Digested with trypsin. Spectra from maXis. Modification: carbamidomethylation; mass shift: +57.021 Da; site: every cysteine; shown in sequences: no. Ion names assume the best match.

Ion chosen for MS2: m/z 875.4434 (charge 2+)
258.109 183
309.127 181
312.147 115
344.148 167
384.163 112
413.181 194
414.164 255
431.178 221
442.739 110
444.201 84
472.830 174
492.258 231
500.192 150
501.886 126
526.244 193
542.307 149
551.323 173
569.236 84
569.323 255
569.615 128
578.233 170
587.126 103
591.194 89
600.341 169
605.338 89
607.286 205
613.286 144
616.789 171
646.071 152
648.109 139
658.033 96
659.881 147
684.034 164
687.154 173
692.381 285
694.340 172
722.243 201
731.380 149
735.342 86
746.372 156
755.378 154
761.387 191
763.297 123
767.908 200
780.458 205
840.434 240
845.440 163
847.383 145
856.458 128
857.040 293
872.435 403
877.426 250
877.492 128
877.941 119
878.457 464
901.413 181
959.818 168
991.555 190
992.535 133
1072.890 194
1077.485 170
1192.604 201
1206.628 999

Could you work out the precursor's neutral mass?
1748.872 Da, found by subtracting 1.00728 from the m/z and multiplying the difference by 2.

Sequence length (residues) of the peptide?
Length: 15 residues.

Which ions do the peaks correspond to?
344.148: b3, 431.178: b4, 492.258: y4, 526.244: b5-H2O, 605.338: y5, 613.286: b6-H2O, 692.381: y6, 761.387: y13++, 872.435: b8, 878.457: y7, 991.555: y8, 1206.628: y10

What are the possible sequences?
DLDSISQLWSLMVSR
ID confidence: secure, 99%

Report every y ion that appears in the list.
y4, y5, y6, y7, y8, y10 and y13.

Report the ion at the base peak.
The peak at m/z 1206.628 is the ion y10, which here means the last 10 residues (SQLWSLMVSR), charge 1+.

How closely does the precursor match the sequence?
Referenced to the computed m/z of 875.4456, the error is -2.6 ppm.

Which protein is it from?
(thale cress) hypothetical protein (At1g27090, A0A178W3A8), residues 172 to 186; the same sequence is also encoded elsewhere (other genes: 1).